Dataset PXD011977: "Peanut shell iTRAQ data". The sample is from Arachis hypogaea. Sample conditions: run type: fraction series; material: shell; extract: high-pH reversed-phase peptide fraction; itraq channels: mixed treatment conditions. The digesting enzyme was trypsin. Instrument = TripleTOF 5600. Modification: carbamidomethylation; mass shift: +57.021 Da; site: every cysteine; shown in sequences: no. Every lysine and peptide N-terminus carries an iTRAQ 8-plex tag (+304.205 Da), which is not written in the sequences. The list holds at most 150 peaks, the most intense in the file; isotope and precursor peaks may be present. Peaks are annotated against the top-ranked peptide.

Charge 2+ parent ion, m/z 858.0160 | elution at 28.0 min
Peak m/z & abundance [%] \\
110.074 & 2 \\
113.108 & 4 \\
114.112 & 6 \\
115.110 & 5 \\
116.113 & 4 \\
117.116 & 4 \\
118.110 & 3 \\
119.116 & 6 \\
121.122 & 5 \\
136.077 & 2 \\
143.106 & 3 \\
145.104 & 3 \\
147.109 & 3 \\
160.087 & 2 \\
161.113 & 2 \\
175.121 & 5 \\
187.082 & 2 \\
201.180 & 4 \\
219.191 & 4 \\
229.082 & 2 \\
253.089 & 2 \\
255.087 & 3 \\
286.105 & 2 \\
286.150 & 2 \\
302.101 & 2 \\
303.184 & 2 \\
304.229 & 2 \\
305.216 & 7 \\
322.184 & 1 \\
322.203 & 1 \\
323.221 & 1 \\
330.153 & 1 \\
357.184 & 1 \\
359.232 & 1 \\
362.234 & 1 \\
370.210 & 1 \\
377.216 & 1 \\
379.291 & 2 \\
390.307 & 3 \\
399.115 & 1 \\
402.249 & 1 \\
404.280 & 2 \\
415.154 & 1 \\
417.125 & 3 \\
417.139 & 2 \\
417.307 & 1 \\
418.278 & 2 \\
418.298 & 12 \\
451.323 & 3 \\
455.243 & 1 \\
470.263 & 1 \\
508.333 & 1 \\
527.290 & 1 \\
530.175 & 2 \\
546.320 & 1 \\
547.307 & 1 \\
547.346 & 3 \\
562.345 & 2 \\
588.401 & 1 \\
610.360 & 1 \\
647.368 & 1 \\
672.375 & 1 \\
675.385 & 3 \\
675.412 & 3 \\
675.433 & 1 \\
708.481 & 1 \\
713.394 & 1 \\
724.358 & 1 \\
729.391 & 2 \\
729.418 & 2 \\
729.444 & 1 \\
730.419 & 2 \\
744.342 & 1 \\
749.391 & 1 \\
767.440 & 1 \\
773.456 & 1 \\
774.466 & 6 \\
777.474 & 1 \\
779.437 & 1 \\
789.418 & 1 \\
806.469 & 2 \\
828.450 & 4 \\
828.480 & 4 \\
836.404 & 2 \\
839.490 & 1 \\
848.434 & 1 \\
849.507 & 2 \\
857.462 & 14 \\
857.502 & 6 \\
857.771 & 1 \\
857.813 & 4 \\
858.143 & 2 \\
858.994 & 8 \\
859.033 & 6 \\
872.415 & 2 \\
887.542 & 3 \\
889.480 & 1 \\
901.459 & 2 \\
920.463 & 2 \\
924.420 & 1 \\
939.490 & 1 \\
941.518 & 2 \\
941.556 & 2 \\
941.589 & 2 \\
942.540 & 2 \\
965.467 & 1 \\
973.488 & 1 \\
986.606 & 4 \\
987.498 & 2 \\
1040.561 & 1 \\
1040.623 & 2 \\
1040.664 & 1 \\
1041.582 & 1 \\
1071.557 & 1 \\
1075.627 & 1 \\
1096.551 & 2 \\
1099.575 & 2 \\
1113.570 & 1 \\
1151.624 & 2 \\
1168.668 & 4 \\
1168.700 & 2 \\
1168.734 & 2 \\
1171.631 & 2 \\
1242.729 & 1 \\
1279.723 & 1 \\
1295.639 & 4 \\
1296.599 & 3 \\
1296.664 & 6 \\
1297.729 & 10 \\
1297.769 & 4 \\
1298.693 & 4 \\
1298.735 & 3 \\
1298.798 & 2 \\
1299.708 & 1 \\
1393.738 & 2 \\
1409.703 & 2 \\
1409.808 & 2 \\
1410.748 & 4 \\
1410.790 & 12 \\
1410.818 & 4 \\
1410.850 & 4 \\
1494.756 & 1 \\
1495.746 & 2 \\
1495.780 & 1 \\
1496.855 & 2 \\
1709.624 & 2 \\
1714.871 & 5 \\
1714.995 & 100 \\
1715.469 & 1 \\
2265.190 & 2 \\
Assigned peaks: 175.121 y1, 402.249 y3, 672.375 y6, 729.391 y7, 828.480 y8, 941.556 y9, 1040.623 y10, 1168.668 y11, 1297.729 y12, 418.298 b1, 547.346 b2, 675.385 b3, 774.466 b4, 887.542 b5, 986.606 b6, 1242.729 b9, 286.150 y2-NH3, 527.290 y5-NH3, 1279.723 y12-H2O, 390.307 a1, 849.507 precursor-NH3++, 113.108 reporter ion, 114.112 reporter ion, 115.110 reporter ion, 116.113 reporter ion, 117.116 reporter ion, 118.110 reporter ion, 119.116 reporter ion, 121.122 reporter ion, 1298.735 y12 iso1
Match: IEQVIVGQAAVQR, 0.99
Mods: only the fixed ones; Precursor mass error: +7.6 ppm; Matched intensity: 23%; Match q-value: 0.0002; Observed mass: 1714.017 Da; Residues whose order the peaks leave open: Q8-A9, V11-Q12